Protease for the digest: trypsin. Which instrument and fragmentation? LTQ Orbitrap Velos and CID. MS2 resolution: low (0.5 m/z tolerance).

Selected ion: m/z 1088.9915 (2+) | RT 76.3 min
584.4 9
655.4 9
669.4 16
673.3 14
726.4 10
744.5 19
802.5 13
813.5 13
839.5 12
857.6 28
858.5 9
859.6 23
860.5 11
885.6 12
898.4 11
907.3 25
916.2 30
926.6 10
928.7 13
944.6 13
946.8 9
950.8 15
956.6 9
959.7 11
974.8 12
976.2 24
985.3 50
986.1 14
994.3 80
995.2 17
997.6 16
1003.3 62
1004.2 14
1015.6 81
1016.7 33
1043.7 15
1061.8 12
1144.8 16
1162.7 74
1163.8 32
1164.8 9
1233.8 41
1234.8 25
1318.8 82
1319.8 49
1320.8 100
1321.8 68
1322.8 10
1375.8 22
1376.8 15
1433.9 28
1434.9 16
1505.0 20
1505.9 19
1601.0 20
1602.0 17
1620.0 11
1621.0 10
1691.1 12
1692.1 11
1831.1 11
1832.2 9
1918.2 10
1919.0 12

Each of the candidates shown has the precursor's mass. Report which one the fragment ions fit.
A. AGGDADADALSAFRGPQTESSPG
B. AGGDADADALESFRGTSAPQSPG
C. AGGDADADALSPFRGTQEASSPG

Candidate A: AGGDADADALSAFRGPQTESSPG.

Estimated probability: 99%
Fragment annotation: y13 at 1320.8, b14 at 1318.8, y10 or b12 at 1015.6, y11 at 1162.7, y13 isotope at 1321.8, b21^2 at 1003.3, b14 isotope at 1319.8, y12 at 1233.8, y11 isotope at 1163.8, b19^2 at 916.2, b10 at 857.6, y14 at 1433.9, y12 isotope at 1234.8, y9 at 859.6, b15 at 1375.8, b17 at 1601.0, y15 at 1505.0, b9 at 744.5, y15 isotope at 1505.9, y11-H2O or b13-H2O at 1144.8, b12-H2O at 997.6, y14 isotope at 1434.9, b15 isotope at 1376.8, b8 at 673.3, y8 at 802.5, b11 at 944.6, y17 at 1691.1, b20 isotope at 1919.0, b10-H2O at 839.5, y17 isotope at 1692.1, b19 at 1831.1, y9 isotope at 860.5, b20^2 at 959.7, y16 at 1620.0, b11-H2O at 926.6, y16 isotope at 1621.0, b9-H2O at 726.4, b20 at 1918.2, b10 isotope at 858.5, b19 isotope at 1832.2, b8-H2O at 655.4